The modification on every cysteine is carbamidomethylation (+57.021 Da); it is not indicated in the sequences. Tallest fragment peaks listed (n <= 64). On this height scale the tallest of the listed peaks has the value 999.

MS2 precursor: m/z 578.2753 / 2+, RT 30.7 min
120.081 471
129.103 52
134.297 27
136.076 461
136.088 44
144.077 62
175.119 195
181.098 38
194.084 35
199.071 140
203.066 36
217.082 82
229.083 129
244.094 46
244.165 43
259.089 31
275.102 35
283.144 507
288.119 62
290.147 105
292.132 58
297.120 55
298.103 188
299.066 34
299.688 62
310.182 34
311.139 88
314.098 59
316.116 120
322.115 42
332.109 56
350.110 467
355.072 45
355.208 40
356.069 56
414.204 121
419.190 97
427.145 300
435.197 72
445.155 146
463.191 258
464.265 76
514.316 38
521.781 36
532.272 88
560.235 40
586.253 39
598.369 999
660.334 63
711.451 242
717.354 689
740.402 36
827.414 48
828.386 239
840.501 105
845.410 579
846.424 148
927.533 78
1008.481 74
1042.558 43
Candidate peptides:
1. FYQGQIEDR (0.99)
Monoisotopic mass: 1154.5356 Da; Bonds covered: 8 of 8; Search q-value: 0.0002; Source protein: DNA, SC011 (AO090011000198, Q2U128); Protein positions: 542-550; Measured neutral mass: 1154.536 Da
What each peak is: 175.119 = y1; 290.147 = y2; 419.190 = y3; 532.272 = y4; 660.334 = y5; 717.354 = y6; 845.410 = y7; 1008.481 = y8; 311.139 = b2; 827.414 = y7-18; 828.386 = y7-17; 414.204 = y7-18^2; 283.144 = a2; 292.132 = internal-YQ; 120.081 = immonium F; 136.076 = immonium Y

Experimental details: The study's record names Lathyrus oleraceus and Aspergillus oryzae RIB40. Experimental condition: material: aqueous extract of colonized pea; time: 7 days; medium: whole yellow pea (solid-state fermentation). The digesting enzyme was trypsin. Source instrument: Orbitrap Exploris 480.